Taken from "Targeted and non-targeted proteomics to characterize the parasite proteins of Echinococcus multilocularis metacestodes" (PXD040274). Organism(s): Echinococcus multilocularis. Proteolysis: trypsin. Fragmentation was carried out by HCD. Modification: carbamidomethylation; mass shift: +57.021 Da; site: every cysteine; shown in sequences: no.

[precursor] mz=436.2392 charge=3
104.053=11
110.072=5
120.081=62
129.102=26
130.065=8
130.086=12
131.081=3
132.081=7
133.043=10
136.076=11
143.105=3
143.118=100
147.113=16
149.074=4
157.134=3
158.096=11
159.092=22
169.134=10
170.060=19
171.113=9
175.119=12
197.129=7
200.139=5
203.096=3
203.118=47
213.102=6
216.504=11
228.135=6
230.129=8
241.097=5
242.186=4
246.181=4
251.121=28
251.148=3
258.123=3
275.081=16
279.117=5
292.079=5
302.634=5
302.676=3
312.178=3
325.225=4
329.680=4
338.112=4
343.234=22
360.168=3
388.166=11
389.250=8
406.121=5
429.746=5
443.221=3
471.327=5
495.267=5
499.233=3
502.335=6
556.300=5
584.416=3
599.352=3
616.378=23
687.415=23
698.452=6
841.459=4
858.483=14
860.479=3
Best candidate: GIFMCNLKPVK
Confidence: firm
Lower-ranked matches: -
Mods: only the fixed ones
Calculated mass: 1305.6937 Da
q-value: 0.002
Species: Echinococcus multilocularis
Observed mass: 1305.696 Da
Termini: one end was not made by the enzyme
Peak assignments:
ion	m/z
y(1)+	147.113
y(2)+	246.181
y(3)+	343.234
y(4)+	471.327
y(5)+	584.416
y(6)+	698.452
y(7)+	858.483
y(7)++	429.746
y(8)++	495.267
b(2)+	171.113
y(1)-H2O+	129.102
y(1)-NH3+	130.086
y(3)-H2O+	325.225
y(7)-NH3+	841.459
a(2)+	143.118
internal CNL	388.166
internal MCN	406.121
M immonium	104.053
F immonium	120.081
C(cam) immonium	133.043